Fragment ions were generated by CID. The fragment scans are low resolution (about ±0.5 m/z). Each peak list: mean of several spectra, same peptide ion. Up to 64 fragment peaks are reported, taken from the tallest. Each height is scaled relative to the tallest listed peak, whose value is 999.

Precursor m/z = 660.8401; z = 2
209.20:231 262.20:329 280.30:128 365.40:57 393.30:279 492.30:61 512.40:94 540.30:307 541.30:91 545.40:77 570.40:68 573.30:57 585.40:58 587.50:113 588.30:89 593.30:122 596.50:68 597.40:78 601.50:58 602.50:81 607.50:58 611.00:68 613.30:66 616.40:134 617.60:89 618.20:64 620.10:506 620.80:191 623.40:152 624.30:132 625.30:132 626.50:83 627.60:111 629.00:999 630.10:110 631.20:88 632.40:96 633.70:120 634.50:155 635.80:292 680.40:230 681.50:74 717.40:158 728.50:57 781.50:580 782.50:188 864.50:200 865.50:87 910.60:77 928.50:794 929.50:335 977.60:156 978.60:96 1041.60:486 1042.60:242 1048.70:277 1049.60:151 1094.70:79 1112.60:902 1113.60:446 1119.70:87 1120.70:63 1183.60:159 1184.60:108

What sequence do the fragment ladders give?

The precursor sits at m/z 660.8401 with charge 2+, so the neutral mass is 1319.666 Da.

Beginning at water plus a proton (19.018), read the y ions from the C-terminus:
y? 492.30: +473.28 = a gap, left open
y? 593.30: +101.00 = T
y? 680.40: +87.10 = S
y? 781.50: +101.10 = T
y? 928.50: +147.00 = F
y? 1041.60: +113.10 = L/I
y? 1112.60: +71.00 = A
y? 1183.60: +71.00 = A
End of the y ladder to MH+: 137.07 = H

b series, read from the N-terminus, beginning at a proton (1.007):
b2 209.20: +208.19 = perhaps A + H (order unknown)
b3 280.30: +71.10 = A
b5 540.30: +260.00 = perhaps E + M, or F + L/I, or L/I + M(+15.99), or P + Y (order unknown)
b7 728.50: +188.20 = perhaps G + M, or S + T (order unknown)

Together the steps give HAALFTST(473.28 Da), with each open stretch written as its mass. Each L may be isoleucine.

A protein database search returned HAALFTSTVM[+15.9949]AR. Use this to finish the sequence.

VM[+15.9949]AR accounts for the 473.28 gap (calc. 473.242).
The whole peptide comes to 1319.666 Da, against 1319.666 measured.

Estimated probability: 99%
Ion assignments: b2+ 209.20, b3-H2O+ 262.20, b3+ 280.30, a4+ 365.40, b4+ or y3+ 393.30, y4+ 492.30, a5+ 512.40, b5+ 540.30, b5+ isotope 541.30, y5+ 593.30, b6-H2O+ 623.40, y6+ 680.40, y6+ isotope 681.50, b7+ 728.50, y7+ 781.50, y7+ isotope 782.50, y8+ 928.50, y8+ isotope 929.50, y9+ 1041.60, y9+ isotope 1042.60, y10-H2O+ 1094.70, y10+ 1112.60, y10+ isotope 1113.60, y11+ 1183.60, y11+ isotope 1184.60